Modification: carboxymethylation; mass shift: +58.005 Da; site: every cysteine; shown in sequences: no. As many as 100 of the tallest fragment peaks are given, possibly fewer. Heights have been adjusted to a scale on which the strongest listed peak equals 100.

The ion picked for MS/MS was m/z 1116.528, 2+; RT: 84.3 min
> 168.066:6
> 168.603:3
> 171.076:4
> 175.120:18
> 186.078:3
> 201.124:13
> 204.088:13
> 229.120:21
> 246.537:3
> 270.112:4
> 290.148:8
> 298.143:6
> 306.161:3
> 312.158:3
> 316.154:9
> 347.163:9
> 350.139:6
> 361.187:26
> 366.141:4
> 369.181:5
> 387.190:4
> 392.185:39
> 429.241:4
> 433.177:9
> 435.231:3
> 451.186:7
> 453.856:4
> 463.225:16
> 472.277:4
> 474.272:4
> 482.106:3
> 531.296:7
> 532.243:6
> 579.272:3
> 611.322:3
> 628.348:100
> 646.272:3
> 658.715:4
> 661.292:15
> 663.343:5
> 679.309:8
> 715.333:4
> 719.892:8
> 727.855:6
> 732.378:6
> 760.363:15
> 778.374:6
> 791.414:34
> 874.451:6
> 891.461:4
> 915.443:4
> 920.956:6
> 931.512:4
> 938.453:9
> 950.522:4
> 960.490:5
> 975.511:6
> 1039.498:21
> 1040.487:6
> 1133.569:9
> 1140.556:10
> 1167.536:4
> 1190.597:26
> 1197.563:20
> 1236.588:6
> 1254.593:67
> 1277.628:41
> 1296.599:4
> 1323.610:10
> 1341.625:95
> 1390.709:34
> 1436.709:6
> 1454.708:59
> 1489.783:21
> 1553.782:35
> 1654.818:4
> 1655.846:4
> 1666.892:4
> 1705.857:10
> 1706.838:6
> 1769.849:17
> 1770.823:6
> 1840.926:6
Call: DLYAN[Deamidated]TVLSGGTTM[Oxidation]YPGIADR
Certainty: almost certain
PTMs: deamidation on N5 and oxidation on M14
Formula: C96H150N24O35S
Calculated monoisotopic mass: 2231.0416 Da
Matched intensity: 84%
Bonds covered: 19 of 20
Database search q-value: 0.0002
Measured neutral mass: 2231.041 Da
Identified fragments:
175.12 y_1 +R
290.15 y_2 +D
361.19 y_3 +A
474.27 y_4 +I
531.30 y_5 +G
628.35 y_6 +P
791.41 y_7 +Y
938.45 y_8 +M[Oxidation]
1039.50 y_9 +T
1140.56 y_10 +T
1197.56 y_11 +G
1254.59 y_12 +G
1341.63 y_13 +S
1454.71 y_14 +L
727.86 y_14++
1553.78 y_15 +V
1654.82 y_16 +T
1769.85 y_17 +N[Deamidated]
1840.93 y_18 +A
920.96 y_18++
229.12 b_2 +DL
392.19 b_3 +Y
463.23 b_4 +A
679.31 b_6 +N[Deamidated]T
778.37 b_7 +V
891.46 b_8 +L
611.32 y_6-NH3
874.45 y_8-CH4SO
1133.57 y_11-CH4SO
1190.60 y_12-CH4SO
1236.59 y_12-H2O
1323.61 y_13-H2O
1390.71 y_14-CH4SO
1436.71 y_14-H2O
1489.78 y_15-CH4SO
1705.86 y_17-CH4SO
661.29 b_6-H2O
760.36 b_7-H2O
960.49 b_9-H2O
1277.63 b_13-NH3
201.12 a_2
435.23 a_4
298.14 int(N[Deamidated]TV-H2O)
316.15 int(N[Deamidated]TV)
350.14 int(YAN[Deamidated])
387.19 int(AN[Deamidated]TV)
429.24 int(N[Deamidated]TVL)
451.19 int(YAN[Deamidated]T)

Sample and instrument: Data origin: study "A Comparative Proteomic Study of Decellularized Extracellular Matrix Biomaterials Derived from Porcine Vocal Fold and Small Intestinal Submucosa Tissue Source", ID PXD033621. Sample origin: Sus scrofa. Sample details: material: small intestinal submucosa; treatment: decellularized (commercial). Protease: trypsin. The mass spectrometer was Orbitrap Fusion.